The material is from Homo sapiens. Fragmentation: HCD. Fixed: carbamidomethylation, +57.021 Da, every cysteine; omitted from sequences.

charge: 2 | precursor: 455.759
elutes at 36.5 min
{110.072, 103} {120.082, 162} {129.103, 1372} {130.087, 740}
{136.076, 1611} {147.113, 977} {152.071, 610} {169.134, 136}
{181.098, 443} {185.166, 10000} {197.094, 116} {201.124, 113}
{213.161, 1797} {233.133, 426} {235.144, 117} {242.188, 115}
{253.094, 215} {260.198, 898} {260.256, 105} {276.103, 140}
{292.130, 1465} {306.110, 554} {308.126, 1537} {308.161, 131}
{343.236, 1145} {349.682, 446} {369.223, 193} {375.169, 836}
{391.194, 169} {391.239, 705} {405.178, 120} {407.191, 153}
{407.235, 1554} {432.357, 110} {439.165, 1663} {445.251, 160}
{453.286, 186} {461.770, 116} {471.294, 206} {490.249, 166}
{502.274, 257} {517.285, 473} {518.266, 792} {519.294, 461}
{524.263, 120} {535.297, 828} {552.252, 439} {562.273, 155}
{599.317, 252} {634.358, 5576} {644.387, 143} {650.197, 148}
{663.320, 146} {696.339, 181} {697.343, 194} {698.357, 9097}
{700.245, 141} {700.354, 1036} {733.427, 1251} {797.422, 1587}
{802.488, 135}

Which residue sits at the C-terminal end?
K, lysine.

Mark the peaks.
y1-18 (129.103); y1-17 (130.087); imm Y (136.076); y1 (147.113); a2 (185.166); b2 (213.161); y2-18 (242.188); y2 (260.198); QM(+15.99) internal (276.103); YQ internal (292.130); y3-64 (343.236); y5^2 (349.682); y3 (407.235); YQM(+15.99) internal (439.165); y4-64 (471.294); y4-18 (517.285); y4-17 (518.266); y4 (535.297); YQM(+15.99)L internal (552.252); y5-64 (634.358); y5 (698.357); y6-64 (733.427); y6 (797.422)

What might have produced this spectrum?
LVYQM(+15.99)LK
ID confidence: high

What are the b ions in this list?
b2.

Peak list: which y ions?
y1, y2, y3, y4, y5 and y6.

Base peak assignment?
It is a2 at m/z 185.166: the first 2 residues (LV), charge 1+, minus CO.

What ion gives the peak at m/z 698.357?
The ion y5 gives the peak at m/z 698.357; it corresponds to the last 5 residues (YQMLK), charge 1+.